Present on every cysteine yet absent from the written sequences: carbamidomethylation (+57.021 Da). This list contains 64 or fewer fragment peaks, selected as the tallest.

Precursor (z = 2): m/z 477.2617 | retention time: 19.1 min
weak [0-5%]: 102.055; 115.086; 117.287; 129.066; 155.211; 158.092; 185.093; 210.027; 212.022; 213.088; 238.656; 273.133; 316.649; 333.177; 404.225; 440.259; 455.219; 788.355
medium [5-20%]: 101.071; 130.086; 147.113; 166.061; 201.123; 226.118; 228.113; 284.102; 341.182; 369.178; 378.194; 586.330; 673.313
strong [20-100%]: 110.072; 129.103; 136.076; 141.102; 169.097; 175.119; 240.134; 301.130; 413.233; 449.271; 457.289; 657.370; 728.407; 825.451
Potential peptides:
1) GAPAAEPGKR, 99%
Modified residues: none; Calculated mass: 952.5090 Da; Matched intensity: 60%; Cleavages seen: 6 of 9; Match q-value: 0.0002; From protein: Inhibitor of nuclear factor kappa-B kinase-interacting protein (IKBIP, Q70UQ0); Protein positions: 14-23
Marked peaks:
a2 101.07
imm(E) 102.06
b2 129.07
internal-AP-CO 141.10
y1-NH3 158.09
internal-AP 169.10
y1 175.12
b3 226.12
internal-APA 240.13
internal-PAAE 369.18
y8-H2O++ 404.23
y8++ 413.23
y4-NH3 440.26
y4 457.29
y5 586.33
y6 657.37
y7 728.41
y8 825.45

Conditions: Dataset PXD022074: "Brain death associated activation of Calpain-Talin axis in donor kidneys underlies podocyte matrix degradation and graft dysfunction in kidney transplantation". Sampled organism(s): Homo sapiens. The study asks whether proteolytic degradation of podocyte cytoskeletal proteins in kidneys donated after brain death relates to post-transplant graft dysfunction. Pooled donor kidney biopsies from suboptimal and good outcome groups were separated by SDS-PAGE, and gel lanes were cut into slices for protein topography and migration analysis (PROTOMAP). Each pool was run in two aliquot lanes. Recorded for this sample: run type: fraction series; material: kidney cortex biopsy, pooled; fraction: gel slice 15. Proteins were proteolysed with trypsin. Mass spectrometer: Q Exactive HF.